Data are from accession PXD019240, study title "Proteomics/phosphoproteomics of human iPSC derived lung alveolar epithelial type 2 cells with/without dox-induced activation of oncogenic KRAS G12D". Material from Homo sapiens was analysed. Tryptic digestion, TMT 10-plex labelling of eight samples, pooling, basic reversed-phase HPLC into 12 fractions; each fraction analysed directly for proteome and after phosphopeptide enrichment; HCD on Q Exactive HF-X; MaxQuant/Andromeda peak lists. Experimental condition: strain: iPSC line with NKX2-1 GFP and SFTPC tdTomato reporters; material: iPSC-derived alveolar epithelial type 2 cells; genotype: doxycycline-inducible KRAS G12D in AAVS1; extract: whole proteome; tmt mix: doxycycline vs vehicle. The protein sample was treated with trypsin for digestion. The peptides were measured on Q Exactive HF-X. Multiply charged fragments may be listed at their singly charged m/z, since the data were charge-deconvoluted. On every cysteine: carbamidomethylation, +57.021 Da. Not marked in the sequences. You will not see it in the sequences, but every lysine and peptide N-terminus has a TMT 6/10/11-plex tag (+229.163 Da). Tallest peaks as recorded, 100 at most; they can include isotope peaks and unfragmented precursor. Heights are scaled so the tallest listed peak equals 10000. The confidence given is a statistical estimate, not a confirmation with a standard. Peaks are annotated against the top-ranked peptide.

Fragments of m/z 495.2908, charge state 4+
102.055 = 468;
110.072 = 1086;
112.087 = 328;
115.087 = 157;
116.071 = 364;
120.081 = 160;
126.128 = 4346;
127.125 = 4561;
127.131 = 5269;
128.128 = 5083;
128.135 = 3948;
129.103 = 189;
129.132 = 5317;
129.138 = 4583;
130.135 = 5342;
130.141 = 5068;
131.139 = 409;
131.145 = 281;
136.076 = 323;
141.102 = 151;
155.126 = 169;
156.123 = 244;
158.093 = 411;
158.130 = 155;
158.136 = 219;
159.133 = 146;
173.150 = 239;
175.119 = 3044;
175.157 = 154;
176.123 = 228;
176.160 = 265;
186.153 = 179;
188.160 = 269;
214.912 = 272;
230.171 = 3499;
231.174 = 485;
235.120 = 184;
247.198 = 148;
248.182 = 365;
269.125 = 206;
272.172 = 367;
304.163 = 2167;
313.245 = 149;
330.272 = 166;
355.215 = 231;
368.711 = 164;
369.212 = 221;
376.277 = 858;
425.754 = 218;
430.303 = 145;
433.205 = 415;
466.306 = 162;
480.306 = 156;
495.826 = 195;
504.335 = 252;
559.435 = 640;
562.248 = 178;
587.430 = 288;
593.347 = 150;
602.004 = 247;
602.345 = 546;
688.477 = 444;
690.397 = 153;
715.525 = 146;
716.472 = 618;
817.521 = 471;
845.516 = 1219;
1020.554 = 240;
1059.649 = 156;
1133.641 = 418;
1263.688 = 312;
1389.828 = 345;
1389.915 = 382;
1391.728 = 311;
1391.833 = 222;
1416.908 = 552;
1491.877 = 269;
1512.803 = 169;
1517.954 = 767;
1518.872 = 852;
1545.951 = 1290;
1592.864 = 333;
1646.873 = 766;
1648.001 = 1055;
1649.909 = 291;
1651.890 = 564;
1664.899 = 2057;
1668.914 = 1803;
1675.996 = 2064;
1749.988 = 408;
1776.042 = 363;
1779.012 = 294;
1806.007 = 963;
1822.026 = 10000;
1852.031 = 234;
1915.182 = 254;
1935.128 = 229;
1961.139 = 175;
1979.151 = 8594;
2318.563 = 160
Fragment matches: reporter (130.135) | reporter (129.132) | reporter (127.131) | reporter (128.128) | reporter (130.141) | reporter (129.138) | reporter (127.125) | reporter (126.128) | reporter (128.135) | tag ion (230.171) | y1 (175.119) | y2 (304.163) | b7 (1545.951) | b3 (845.516) | a7 (1517.954) | a1 (559.435) | b2 (716.472) | b6 (1416.908) | tag ion isotope (231.174) | a3 (817.521) | imm(E) (102.055) | a2 (688.477) | y7 (1133.641) | y3 (433.205) | y1-NH3 (158.093) | reporter (131.139) | imm(R-NH3) (112.087) | y9 (1391.728) | b1 (587.430) | reporter (131.145) | y6 (1020.554) | y1 isotope (176.123) | y4 (562.248) | b5 (1059.649)
Call: KEEITKEEER - confident
Precursor mass error: -0.5 ppm
Explained intensity: 59%
Cleavages seen: 9 of 9
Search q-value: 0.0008
Organism: Homo sapiens
Measured neutral mass: 1977.134 Da
Order not shown by the fragments: none